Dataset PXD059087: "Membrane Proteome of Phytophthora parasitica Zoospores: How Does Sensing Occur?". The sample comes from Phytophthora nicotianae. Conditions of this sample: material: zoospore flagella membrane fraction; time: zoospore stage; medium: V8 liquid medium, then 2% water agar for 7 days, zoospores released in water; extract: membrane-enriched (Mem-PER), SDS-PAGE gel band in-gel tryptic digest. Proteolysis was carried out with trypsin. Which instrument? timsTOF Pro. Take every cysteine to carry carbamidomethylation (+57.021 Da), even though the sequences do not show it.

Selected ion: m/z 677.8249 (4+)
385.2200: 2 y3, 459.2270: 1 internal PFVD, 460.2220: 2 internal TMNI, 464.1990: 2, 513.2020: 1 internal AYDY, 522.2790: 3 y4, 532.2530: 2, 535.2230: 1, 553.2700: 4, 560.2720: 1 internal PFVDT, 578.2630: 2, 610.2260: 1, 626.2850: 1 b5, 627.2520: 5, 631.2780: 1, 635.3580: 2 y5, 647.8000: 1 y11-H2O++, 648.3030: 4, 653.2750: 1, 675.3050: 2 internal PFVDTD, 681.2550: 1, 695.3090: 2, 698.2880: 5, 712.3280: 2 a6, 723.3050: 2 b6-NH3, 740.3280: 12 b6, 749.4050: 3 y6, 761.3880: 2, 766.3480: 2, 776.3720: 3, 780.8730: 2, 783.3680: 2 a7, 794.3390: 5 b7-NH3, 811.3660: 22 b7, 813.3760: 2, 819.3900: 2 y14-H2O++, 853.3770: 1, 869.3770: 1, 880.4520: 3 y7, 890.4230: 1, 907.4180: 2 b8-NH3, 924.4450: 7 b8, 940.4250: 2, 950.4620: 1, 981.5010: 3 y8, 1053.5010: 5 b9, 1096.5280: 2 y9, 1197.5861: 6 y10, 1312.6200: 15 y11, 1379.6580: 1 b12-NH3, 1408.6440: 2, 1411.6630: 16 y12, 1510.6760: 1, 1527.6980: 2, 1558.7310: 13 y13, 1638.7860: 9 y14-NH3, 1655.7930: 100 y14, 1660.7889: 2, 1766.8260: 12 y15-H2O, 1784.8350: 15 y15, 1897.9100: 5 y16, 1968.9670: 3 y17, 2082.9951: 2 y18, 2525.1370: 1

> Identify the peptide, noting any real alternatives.
1. IAYDYNALEPFVDTDTMNIHHTK | 99%

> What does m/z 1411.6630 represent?
m/z 1411.6630 is due to y12, that is, the last 12 residues (VDTDTMNIHHTK), charge 1+.